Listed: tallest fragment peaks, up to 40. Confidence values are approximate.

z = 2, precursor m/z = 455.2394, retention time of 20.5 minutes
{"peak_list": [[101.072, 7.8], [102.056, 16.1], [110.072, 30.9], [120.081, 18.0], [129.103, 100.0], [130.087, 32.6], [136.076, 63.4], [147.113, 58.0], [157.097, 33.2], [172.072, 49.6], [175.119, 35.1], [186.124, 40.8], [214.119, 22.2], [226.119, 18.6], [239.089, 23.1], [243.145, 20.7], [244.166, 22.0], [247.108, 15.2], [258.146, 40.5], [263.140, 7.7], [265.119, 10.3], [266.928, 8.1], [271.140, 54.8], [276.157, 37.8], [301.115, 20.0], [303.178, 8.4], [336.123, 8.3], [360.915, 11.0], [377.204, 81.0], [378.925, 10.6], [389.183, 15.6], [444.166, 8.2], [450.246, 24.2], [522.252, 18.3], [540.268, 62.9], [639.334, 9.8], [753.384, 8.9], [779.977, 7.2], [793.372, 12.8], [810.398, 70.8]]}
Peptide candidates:
1. VGNVYTEK [99%]
Chemical formula: C40H64N10O14; Calculated mass: 908.4603 Da; Precursor error: +4.3 ppm; Intensity explained: 76%; Bond coverage: 7 of 7; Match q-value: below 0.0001; Protein: Galactokinase (galK, A0AA87NSD9)
Fragment ions: imm. E (102.056), a2 (129.103), y1-NH3 (130.087), imm. Y (136.076), y1 (147.113), b2 (157.097), int(GN) (172.072), int(NV-CO) (186.124), int(NV) (214.119), a3 (243.145), int(YT-H2O) (247.108), y2-H2O (258.146), int(VY) (263.140), int(YT) (265.119), b3 (271.140), y2 (276.157), y3 (377.204), y4-H2O (522.252), y4 (540.268), y5 (639.334), y6 (753.384), y7-NH3 (793.372), y7 (810.398)

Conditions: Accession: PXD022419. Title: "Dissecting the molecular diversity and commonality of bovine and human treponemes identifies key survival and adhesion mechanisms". Recorded for this sample: material: cell pellet. The peptides result from digestion with trypsin. What were the spectra measured on? Q Exactive.